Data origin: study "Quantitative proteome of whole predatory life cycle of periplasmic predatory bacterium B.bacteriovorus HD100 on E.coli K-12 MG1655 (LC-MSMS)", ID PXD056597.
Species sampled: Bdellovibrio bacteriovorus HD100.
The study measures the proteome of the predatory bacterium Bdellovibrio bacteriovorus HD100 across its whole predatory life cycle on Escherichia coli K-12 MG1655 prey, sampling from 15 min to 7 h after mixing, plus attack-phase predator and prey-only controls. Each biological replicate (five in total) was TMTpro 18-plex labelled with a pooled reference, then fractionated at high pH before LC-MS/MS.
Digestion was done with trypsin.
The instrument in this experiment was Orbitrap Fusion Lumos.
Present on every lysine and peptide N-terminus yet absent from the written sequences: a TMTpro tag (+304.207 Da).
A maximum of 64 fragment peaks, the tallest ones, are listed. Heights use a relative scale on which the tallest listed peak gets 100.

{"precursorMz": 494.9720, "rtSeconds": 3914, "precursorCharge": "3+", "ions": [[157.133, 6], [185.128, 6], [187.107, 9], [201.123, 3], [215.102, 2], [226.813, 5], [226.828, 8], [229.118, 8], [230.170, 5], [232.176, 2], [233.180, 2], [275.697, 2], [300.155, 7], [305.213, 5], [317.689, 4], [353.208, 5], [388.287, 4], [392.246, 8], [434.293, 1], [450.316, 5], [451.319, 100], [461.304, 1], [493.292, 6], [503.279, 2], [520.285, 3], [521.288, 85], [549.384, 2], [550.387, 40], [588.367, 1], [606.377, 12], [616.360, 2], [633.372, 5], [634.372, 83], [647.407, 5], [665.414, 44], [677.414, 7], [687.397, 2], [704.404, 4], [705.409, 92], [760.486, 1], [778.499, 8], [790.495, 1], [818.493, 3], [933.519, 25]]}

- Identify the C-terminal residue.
  K, lysine.

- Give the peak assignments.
  157.133: int. IA-CO
185.128: int. IA
187.107: int. DV-CO
201.123: int. LD-CO
215.102: int. DV
229.118: int. LD
275.697: y2++
300.155: int. ALD
305.213: cleaved tag
392.246: b1
434.293: y1-NH3
451.319: y1
493.292: a2
503.279: b2-H2O
521.288: b2
550.387: y2
606.377: a3
616.360: b3-H2O
634.372: b3
647.407: y3-H2O
665.414: y3
677.414: a4
687.397: b4-H2O
705.409: b4
760.486: y4-H2O
778.499: y4
790.495: a5
818.493: b5
933.519: b6

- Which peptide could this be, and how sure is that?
  SEIALDVK
Certainty: firm, 99%
Next best: n/a

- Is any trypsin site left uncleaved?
  No, none.